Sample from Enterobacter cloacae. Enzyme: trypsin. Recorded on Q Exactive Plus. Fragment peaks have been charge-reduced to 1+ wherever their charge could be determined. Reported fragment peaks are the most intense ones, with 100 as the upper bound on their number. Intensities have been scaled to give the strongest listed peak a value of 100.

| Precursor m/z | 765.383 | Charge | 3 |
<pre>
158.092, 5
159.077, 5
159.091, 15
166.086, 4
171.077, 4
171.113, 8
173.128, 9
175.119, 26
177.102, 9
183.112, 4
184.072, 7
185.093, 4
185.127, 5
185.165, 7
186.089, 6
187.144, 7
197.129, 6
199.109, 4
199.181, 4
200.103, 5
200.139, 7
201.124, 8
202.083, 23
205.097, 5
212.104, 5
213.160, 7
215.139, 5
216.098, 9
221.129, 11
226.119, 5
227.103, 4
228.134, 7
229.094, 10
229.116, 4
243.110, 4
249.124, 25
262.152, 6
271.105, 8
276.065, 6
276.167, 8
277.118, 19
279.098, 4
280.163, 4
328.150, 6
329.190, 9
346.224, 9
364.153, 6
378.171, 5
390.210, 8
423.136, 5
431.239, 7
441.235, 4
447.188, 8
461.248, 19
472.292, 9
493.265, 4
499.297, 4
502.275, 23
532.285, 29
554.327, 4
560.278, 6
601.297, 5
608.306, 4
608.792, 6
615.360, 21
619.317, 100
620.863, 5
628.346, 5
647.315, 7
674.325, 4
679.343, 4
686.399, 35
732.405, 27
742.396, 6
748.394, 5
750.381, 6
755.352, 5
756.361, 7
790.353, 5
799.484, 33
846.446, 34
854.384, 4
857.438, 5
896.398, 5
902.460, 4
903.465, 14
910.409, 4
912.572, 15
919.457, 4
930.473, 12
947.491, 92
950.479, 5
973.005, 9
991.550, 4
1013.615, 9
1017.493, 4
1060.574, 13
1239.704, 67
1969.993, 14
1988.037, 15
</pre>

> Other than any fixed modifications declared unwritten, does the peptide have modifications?
No, nothing to report.

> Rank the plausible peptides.
* FESTINNLNNSITNLSAAQSR: 0.99

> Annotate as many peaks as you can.
158.092 [y_1-NH3+], 159.077 [internal SA], 173.128 [internal SI-CO], 175.119 [y_1+], 183.112 [internal SI-H2O], 184.072 [internal NS-H2O], 187.144 [internal TI-CO], 197.129 [internal TI-H2O], 200.103 [internal AQ], 200.139 [internal IN-CO], 201.124 [internal SI], 202.083 [internal NS], 215.139 [internal TI], 216.098 [internal TN], 228.134 [internal IN], 229.094 [internal NN], 249.124 [a_2+], 262.152 [y_2+], 277.118 [b_2+], 364.153 [b_3+], 390.210 [y_3+], 447.188 [b_4-H2O+], 461.248 [y_4+], 532.285 [y_5+], 560.278 [b_5-H2O+], 619.317 [y_6+], 679.343 [y_13-H2O++], 732.405 [y_7+], 846.446 [y_8+], 919.457 [b_8+], 930.473 [y_9-NH3+], 947.491 [y_9+], 1060.574 [y_10+]

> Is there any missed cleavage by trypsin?
No missed sites.

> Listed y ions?
y1, y2, y3, y4, y5, y6, y7, y8, y9 and y10.

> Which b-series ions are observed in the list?
b2, b3 and b8.

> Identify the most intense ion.
The m/z 619.317 peak is y_6+, meaning the last 6 residues (SAAQSR), charge 1+.